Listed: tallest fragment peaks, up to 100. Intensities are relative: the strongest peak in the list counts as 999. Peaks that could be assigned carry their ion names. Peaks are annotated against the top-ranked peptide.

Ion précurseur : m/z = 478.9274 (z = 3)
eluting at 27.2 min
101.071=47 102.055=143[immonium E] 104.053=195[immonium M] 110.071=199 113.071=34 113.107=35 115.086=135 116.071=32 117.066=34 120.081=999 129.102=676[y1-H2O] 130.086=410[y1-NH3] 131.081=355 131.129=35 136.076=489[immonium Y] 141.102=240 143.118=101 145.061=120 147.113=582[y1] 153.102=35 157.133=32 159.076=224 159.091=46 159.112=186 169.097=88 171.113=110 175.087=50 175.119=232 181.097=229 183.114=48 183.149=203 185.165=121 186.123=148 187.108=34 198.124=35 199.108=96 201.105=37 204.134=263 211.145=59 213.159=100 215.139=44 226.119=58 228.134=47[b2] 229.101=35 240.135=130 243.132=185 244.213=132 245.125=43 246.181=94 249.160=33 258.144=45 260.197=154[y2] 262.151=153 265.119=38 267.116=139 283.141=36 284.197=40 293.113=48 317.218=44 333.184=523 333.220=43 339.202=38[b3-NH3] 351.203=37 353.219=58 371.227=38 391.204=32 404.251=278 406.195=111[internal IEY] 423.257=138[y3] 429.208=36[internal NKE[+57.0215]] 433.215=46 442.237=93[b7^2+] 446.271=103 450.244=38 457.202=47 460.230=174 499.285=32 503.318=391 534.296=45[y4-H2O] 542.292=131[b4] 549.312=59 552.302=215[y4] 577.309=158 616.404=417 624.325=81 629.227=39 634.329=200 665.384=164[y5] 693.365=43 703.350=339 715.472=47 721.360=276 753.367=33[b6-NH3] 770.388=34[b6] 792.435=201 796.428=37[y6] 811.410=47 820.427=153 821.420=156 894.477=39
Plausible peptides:
1. LNKE[+57.0215]PMIEYLK	possible, 45%
2. [+57.0215]-LNKEPMIEYLK	unlikely, 20%
3. LNK[+57.0215]EPMIEYLK	unlikely, 10%
4. another sequence or form	unlikely, 25%

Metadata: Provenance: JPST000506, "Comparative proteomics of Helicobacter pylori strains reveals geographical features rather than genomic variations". Experimental condition: organism: Helicobacter pylori. The digest was prepared with trypsin.